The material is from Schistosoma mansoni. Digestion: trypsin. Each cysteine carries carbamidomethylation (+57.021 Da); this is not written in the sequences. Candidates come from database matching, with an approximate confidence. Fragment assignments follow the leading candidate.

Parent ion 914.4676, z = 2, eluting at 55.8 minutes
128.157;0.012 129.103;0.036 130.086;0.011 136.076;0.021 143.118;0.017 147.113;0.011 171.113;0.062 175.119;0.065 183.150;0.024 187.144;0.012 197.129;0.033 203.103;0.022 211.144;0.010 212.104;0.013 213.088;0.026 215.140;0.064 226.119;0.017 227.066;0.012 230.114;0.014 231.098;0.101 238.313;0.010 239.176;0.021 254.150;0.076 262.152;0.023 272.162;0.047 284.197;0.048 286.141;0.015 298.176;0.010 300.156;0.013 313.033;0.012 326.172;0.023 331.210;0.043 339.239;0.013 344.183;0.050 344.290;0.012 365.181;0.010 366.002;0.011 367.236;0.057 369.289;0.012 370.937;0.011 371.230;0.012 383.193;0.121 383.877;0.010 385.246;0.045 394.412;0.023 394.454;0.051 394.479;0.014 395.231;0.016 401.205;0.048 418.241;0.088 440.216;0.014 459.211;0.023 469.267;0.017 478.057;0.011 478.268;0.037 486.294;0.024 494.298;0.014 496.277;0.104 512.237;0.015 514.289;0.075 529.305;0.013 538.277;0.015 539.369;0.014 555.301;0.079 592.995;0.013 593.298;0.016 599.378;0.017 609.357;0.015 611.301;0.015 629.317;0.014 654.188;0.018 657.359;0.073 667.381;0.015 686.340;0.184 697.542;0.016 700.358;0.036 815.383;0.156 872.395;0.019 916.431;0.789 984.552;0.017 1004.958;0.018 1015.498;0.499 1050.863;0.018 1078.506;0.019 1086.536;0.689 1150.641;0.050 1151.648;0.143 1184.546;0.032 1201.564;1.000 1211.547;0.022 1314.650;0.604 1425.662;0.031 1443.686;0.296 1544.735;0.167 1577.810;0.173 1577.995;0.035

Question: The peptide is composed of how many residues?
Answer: 17 residues long.

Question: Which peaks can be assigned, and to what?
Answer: 175.119: y1 +R | 331.210: y3 +GV | 418.241: y4 +S | 555.301: y5 +H | 686.340: y6 +M | 815.383: y7 +E | 916.431: y8 +T | 1015.498: y9 +V | 1086.536: y10 +A | 1201.564: y11 +D | 1314.650: y12 +L | 1443.686: y13 +E | 1544.735: y14 +T | 171.113: b2 +LG | 284.197: b3 +L | 385.246: b4 +T | 514.289: b5 +E | 538.277: y5-NH3 | 1184.546: y11-NH3 | 367.236: b4-H2O | 496.277: b5-H2O | 609.357: b6-H2O | 143.118: a2 | 486.294: a5 | 187.144: int LT-CO | 197.129: int LT-H2O | 203.103: int TE-CO | 213.088: int TE-H2O | 215.140: int LT | 231.098: int TE | 254.150: int GLT-H2O | 272.162: int GLT | 286.141: int DAV | 300.156: int LDA | 326.172: int LTE-H2O | 344.183: int LTE | 401.205: int GLTE | 459.211: int TELD

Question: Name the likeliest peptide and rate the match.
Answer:
* LGLTELDAVTEMHSGVR, 99%

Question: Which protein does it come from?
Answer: Taurocyamine kinase (Smp_194770, P16641), residues 357 to 373 (not unique: other genes encoding it, 1).

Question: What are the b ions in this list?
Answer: b2, b3, b4 and b5.